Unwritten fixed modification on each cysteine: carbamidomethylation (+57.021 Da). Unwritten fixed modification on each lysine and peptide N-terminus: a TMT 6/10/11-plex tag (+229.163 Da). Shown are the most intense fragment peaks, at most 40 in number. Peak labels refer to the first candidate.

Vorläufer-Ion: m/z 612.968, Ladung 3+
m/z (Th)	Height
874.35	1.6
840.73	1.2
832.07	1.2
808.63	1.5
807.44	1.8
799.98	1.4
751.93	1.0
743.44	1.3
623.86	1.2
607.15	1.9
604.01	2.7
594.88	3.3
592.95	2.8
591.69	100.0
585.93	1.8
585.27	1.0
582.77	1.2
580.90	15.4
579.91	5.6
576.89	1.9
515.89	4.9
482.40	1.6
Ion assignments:
515.89: y9++
591.69: y5+
Proposed sequence: TTM(ox)LDRGPEGQACR (confidence 0.90)
Calculated mass: 1835.8821 Da; Matched intensity: 67%; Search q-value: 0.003; Protein match: Unconventional myosin-XVIIIa (MYO18A, Q92614); Location: 238-251; Organism: Homo sapiens; Precursor neutral mass: 1835.882 Da

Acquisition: Species of origin: Homo sapiens. Sample details: fraction: 18. Cleaved with trypsin. Run on Orbitrap Fusion Lumos, fragmented with CID. The fragment scans are low resolution (about ±0.5 m/z).